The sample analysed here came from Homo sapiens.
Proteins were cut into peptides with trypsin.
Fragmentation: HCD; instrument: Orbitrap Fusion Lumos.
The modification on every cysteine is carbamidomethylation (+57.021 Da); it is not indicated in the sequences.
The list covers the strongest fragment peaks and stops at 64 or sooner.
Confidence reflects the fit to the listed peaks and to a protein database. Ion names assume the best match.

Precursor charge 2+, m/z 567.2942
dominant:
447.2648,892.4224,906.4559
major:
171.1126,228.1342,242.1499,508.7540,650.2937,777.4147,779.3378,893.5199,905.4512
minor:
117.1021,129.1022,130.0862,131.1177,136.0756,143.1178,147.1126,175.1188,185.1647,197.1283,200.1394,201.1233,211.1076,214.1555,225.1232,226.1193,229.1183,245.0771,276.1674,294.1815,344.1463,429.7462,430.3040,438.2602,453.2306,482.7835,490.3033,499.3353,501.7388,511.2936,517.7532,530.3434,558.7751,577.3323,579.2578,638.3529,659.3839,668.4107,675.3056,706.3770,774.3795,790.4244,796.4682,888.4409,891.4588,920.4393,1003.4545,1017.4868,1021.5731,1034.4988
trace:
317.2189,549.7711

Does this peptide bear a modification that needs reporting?
No reportable modification.

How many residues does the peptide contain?
10 residues long.

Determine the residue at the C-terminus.
Lysine, K.

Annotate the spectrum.
129.1022,y1-H2O
130.0862,y1-NH3
147.1126,y1
200.1394,a2
211.1076,b2-NH3
228.1342,b2
294.1815,y2
490.3033,y4
508.7540,y9-H2O(2+)
558.7751,parent-NH3(2+)
577.3323,y5
706.3770,y6
777.4147,y7
888.4409,y8-H2O
906.4559,y8
1017.4868,y9-NH3

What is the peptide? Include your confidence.
#1 VQEAESPVFK (confidence 99%)